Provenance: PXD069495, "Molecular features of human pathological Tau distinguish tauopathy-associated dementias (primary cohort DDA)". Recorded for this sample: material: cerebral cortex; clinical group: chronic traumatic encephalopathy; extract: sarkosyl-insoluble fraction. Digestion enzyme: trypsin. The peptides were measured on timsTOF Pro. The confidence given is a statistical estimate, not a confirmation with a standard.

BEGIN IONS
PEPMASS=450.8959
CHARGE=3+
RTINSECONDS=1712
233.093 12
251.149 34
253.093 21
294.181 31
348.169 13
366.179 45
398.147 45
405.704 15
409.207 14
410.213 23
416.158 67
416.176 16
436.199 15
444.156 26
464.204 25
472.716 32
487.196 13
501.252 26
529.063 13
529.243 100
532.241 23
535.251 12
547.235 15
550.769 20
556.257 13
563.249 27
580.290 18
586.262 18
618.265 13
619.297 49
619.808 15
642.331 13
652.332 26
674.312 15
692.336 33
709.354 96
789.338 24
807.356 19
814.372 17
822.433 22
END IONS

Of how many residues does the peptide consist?
11 residues.

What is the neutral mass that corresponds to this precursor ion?
(m/z − 1.00728) × 3 = 1349.666 Da.

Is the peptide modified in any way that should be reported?
Negative.

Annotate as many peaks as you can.
251.15 is b2 | 253.09 is int HD | 294.18 is y2 | 348.17 is b3-18 | 366.18 is b3 | 409.21 is y3 | 416.16 is int HDY | 416.18 is int GDKD | 529.24 is b4 | 550.77 is y9^2+ | 619.30 is y10^2+ | 642.33 is b5 | 652.33 is y5 | 692.34 is y6-17 | 709.35 is y6 | 814.37 is b7 | 822.43 is y7

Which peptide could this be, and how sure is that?
LHDYIGDKDFK
ID confidence: 99%

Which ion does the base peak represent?
At m/z 529.243: b4, corresponding to the first 4 residues (LHDY), charge 1+.

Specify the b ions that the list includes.
b2, b3, b4, b5 and b7.

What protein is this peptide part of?
Puromycin-sensitive aminopeptidase-like protein (NPEPPSL1, A6NEC2), residues 448 to 458 (not unique: other genes encoding it, 1).